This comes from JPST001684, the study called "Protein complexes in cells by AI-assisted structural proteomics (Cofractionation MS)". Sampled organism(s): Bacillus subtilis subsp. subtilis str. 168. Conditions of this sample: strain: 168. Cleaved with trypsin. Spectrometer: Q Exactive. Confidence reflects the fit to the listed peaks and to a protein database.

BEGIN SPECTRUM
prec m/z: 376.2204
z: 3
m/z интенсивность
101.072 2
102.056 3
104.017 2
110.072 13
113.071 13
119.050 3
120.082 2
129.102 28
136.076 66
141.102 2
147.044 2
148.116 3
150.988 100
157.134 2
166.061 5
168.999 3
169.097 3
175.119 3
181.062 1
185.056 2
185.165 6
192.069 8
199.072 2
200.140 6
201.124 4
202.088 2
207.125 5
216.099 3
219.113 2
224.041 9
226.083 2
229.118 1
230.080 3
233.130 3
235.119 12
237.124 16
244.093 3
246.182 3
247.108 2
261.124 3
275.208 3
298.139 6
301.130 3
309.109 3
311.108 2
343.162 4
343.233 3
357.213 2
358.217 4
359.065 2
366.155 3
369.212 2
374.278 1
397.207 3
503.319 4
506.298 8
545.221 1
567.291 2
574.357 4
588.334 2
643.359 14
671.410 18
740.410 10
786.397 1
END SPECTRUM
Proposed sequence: no reliable match
Measured neutral mass: 1125.639 Da